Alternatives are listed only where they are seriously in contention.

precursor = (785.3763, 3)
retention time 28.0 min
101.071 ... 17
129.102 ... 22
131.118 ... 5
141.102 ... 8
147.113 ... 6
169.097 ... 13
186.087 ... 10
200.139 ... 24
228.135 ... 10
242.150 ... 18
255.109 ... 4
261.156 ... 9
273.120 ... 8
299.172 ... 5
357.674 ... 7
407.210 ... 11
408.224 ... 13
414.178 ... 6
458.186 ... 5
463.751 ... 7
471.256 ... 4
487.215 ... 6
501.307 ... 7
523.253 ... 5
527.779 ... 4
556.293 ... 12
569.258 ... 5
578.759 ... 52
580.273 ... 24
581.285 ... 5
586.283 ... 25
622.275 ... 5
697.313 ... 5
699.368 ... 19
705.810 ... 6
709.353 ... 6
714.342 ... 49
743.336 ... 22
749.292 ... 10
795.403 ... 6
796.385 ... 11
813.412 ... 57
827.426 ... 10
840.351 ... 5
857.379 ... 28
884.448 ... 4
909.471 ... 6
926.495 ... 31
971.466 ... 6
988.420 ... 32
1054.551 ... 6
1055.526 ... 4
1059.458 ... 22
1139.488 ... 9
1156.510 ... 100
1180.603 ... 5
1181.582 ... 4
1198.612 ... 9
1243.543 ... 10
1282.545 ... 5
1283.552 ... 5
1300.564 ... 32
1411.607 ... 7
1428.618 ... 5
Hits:
1. NIKDNEVLQGSPAMNYGDFNK 0.99
PTMs: none
Formula: C101H156N28O35S
Theoretical neutral mass: 2353.1009 Da
Intensity explained: 88%
Bonds covered: 17 of 20
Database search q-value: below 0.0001
From protein: UDP-3-O-acylglucosamine N-acyltransferase (lpxD, F0RCQ4)
Order not fixed by the main ion series: N1-I2, K3-D4, N5-E6
Peak labels: immonium Q at 101.071, y1-H2O at 129.102, int PA-CO at 141.102, y1 at 147.113, int PA at 169.097, int QG at 186.087, a2 at 200.139, b2 at 228.135, int LQ at 242.150, int QGS-H2O at 255.109, y2 at 261.156, int QGS at 273.120, int LQG at 299.172, b6++ at 357.674, b7++ at 407.210, y3 at 408.224, int PAMN at 414.178, int DNEV at 458.186, b8++ at 463.751, b4 at 471.256, int KDNE at 487.215, y4 at 523.253, b9++ at 527.779, b10++ at 556.293, y10++ at 578.759, y5 at 580.273, y11++ at 622.275, b6-NH3 at 697.313, y13-H2O++ at 705.810, b6 at 714.342, y6 at 743.336, b7-H2O at 795.403, b7-NH3 at 796.385, b7 at 813.412, y7-NH3 at 840.351, y7 at 857.379, b8-NH3 at 909.471, b8 at 926.495, y8 at 988.420, b9 at 1054.551, y9 at 1059.458, y10-NH3 at 1139.488, y10 at 1156.510, b11-H2O at 1180.603, b11-NH3 at 1181.582, b11 at 1198.612, y11 at 1243.543, y12-H2O at 1282.545, y12-H2O isotope at 1283.552, y12 at 1300.564, y13-NH3 at 1411.607, y13 at 1428.618

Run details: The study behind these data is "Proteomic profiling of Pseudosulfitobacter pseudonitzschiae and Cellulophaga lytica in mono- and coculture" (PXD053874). The study covers Cellulophaga lytica and Pseudosulfitobacter pseudonitzschiae. Recorded for this sample: material: cells from agar colonies; medium: RMAR agar (1.2% agar). The proteins underwent trypsin digestion. The peptide ions were fragmented by HCD; the mass spectrometer was Orbitrap Exploris 480.